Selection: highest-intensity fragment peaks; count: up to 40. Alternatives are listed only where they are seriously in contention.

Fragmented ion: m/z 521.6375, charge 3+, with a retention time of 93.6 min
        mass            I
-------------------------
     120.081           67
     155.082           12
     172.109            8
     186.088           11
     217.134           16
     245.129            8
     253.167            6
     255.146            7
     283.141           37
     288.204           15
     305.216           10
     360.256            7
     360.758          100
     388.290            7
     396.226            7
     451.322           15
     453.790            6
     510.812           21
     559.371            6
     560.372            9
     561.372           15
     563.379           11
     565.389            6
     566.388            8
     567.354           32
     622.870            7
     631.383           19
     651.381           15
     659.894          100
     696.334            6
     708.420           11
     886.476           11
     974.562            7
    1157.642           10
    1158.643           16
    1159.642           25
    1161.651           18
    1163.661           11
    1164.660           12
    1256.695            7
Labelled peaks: 451.32 [y1 +K[TMTpro]] | 360.76 [y3²⁺ +LR] | 453.79 [y5²⁺ +AD] | 510.81 [y6²⁺ +N] | 567.35 [y7²⁺ +L] | 631.38 [y8²⁺ +Q] | 659.89 [y9²⁺ +G] | 708.42 [y10²⁺ +P] | 245.13 [b2 +FP] | 622.87 [y8-NH3²⁺] | 651.38 [y9-NH3²⁺] | 217.13 [a2] | 155.08 [internal PG] | 186.09 [internal GQ] | 283.14 [internal PGQ] | 396.23 [internal PGQL] | 120.08 [imm F] | 305.22 [intact tag]
Candidate: FPGQLNADLRK[TMTpro] - high, 99%
Modifications: a TMTpro tag on K11; Error: +0.4 ppm; Bond coverage: 8 of 10; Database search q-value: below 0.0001; Precursor neutral mass: 1561.891 Da

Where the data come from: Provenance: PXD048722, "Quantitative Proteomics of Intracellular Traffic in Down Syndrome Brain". Organism: Mus musculus. Sample conditions: strain: Ts65Dn x B6C3F1 offspring; material: cerebral cortex synaptic fraction; extract: Triton-insoluble synaptic fraction. Digested with trypsin. Mass spectrometer: Orbitrap Fusion.